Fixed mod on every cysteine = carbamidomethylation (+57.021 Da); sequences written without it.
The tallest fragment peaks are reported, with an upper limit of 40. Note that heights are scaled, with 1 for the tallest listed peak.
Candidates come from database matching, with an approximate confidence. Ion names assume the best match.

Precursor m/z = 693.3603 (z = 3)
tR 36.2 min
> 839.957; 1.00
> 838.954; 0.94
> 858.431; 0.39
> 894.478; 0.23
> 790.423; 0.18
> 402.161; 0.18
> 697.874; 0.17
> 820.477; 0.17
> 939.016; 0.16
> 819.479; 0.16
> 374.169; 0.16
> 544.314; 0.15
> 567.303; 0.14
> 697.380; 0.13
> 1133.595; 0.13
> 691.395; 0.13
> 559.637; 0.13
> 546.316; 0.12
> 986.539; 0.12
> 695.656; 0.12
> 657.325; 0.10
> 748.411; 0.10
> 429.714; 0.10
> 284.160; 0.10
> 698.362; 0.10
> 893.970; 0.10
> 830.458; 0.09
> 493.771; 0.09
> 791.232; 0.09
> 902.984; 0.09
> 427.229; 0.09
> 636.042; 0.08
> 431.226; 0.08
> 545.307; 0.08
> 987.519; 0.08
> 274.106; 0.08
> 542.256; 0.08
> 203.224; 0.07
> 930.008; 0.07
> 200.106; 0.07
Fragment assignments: 545.307 (y4); 858.431 (y7 +PSE); 429.714 (y7^2); 986.539 (y8 +K); 493.771 (y8^2); 1133.595 (y9 +F); 567.303 (y9^2); 697.380 (y11^2 +FL); 790.423 (y13^2 +SV); 838.954 (y14^2 +P); 902.984 (y15^2 +Q); 274.106 (b3 +SDA); 402.161 (b4 +Q); 657.325 (y5-17); 893.970 (y15-18^2); 894.478 (y15-17^2); 987.519 (y17-17^2); 374.169 (a4); 284.160 (internal-PSV); 431.226 (internal-PSVF); 544.314 (internal-PSVFL)
Leading candidate: SDAQPSVFLFKPSEEQLR
Assignment confidence: 90%
Formula: C93H144N24O30 | Calculated monoisotopic mass: 2077.0480 Da | Precursor mass error: +5.3 ppm | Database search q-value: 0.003 | Organism: Ovis aries | Measured neutral mass: 2077.059 Da | Cleavage: one end was not made by the enzyme | Residues the ladder does not order: S1-A3, S6-V7, F8-L9, P12-E14, E15-R18

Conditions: Species of origin: Ovis aries. Proteins were cut into peptides with trypsin. The measurements were made on timsTOF Pro.